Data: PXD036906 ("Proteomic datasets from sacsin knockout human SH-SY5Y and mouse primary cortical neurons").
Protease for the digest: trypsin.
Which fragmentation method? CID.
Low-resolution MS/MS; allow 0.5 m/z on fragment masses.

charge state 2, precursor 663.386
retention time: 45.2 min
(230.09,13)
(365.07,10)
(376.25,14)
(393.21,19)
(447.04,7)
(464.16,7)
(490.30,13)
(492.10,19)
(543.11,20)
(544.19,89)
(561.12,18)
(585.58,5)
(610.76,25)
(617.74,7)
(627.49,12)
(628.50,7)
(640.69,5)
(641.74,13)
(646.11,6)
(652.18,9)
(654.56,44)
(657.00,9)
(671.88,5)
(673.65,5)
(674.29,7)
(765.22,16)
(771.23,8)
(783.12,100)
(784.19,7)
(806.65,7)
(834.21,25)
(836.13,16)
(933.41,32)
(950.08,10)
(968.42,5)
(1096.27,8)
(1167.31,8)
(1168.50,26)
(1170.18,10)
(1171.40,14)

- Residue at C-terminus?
  It is lysine (K).

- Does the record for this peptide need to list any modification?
  Yes, the peptide is modified: a TMT 6/10/11-plex tag on the N-terminus, carbamidomethylation on C3 and a TMT 6/10/11-plex tag on K7.

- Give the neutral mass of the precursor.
  1324.757 Da = 2 × (m/z − 1.00728).

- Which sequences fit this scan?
  [+229.1629]-YVC[+57.0215]LANK[+229.1629], confident, 99%

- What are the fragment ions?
  y3-NH3 at 544.19, precursor-H2O²⁺ at 654.56, y6 at 933.41, y5 at 834.21, y3-H2O at 543.11, b1 at 393.21, b2 at 492.10, y3 at 561.12, b5 at 836.13, b4 at 765.22, y1 at 376.25, y2 at 490.30, b6 at 950.08, a1 at 365.07, b3 at 652.18, a2 at 464.16, y4 at 674.29